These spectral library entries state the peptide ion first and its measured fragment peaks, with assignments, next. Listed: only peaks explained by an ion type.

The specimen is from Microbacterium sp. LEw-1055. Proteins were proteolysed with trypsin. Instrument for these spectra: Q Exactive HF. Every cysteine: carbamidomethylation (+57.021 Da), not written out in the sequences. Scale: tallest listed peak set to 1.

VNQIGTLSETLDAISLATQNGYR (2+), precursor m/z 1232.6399
MZ 175.118 INT 0.25 "y1" / MZ 214.118 INT 0.58 "b2" / MZ 243.109 INT 0.56 "internal NQ" / MZ 342.177 INT 1.00 "b3" /
MZ 356.191 INT 0.12 "internal NQI" / MZ 395.203 INT 0.10 "y3" / MZ 455.261 INT 0.12 "b4" / MZ 596.310 INT 0.11 "b6-NH3" /
MZ 637.317 INT 0.09 "y5" / MZ 738.348 INT 0.43 "y6" / MZ 809.395 INT 0.61 "y7" / MZ 922.475 INT 0.30 "y8" /
MZ 1009.509 INT 0.96 "y9" / MZ 1122.591 INT 0.33 "y10" / MZ 1193.639 INT 0.54 "y11" / MZ 1308.634 INT 0.40 "y12" /
MZ 1421.724 INT 0.27 "y13" / MZ 1522.782 INT 0.41 "y14" / MZ 1651.797 INT 0.11 "y15" / MZ 1738.857 INT 0.82 "y16" /
MZ 1851.969 INT 0.13 "y17" / MZ 2010.005 INT 0.36 "y19"
Confidence: 0.99

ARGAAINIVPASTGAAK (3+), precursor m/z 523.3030
MZ 115.086 INT 0.04 "internal AA-CO" / MZ 129.102 INT 0.29 "y1-H2O" / MZ 141.102 INT 0.16 "internal PA-CO" / MZ 143.081 INT 0.04 "internal AA" /
MZ 147.113 INT 0.07 "y1" / MZ 169.097 INT 0.27 "internal PA" / MZ 200.139 INT 0.12 "y2-H2O" / MZ 218.150 INT 0.04 "y2" /
MZ 228.135 INT 0.05 "internal IN" / MZ 230.113 INT 0.04 "internal TGA" / MZ 256.129 INT 0.04 "internal PAS" / MZ 346.208 INT 0.08 "y4" /
MZ 427.240 INT 0.12 "b5" / MZ 447.257 INT 0.04 "y5" / MZ 485.234 INT 0.05 "internal PASTGA" / MZ 534.287 INT 0.17 "y6" /
MZ 540.324 INT 0.15 "b6" / MZ 605.326 INT 0.05 "y7" / MZ 626.369 INT 0.05 "a7" / MZ 654.366 INT 1.00 "b7" /
MZ 702.376 INT 0.60 "y8" / MZ 739.456 INT 0.43 "a8" / MZ 767.445 INT 0.28 "b8"
Confidence: 0.99